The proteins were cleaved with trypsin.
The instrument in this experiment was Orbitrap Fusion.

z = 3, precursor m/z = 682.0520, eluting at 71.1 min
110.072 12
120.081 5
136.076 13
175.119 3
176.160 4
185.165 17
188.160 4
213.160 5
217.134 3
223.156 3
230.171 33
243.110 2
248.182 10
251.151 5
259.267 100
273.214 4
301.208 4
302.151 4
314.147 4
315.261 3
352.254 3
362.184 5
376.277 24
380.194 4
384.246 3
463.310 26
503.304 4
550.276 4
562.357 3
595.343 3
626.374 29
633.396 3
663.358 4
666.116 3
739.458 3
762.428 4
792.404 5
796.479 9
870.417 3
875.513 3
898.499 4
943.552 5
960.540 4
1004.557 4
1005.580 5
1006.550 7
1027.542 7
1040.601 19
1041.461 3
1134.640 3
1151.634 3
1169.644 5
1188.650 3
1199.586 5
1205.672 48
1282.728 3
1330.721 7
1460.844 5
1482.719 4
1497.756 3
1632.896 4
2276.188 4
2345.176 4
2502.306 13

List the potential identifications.
LVNAGAVHLEPFGIYSK(tmt) - 0.99

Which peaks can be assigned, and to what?
mz,ion
110.072,imm(H)
120.081,imm(F)
136.076,imm(Y)
185.165,a2
213.160,b2
223.156,y2-H2O++
230.171,tag ion
243.110,internal NAG
302.151,internal PFG
314.147,internal NAGA
362.184,internal HLE-H2O
376.277,y1
380.194,internal HLE
463.310,y2
626.374,y3
739.458,y4
762.428,b8
796.479,y5
875.513,b9
943.552,y6
1004.557,b10
1040.601,y7
1151.634,y8-H2O
1169.644,y8
1282.728,y9

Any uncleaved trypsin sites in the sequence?
No.

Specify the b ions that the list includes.
b2, b8, b9 and b10.

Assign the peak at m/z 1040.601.
Peak m/z 1040.601 -> y7: the last 7 residues (PFGIYSK), charge 1+.

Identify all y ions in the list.
y1, y2, y3, y4, y5, y6, y7, y8 and y9.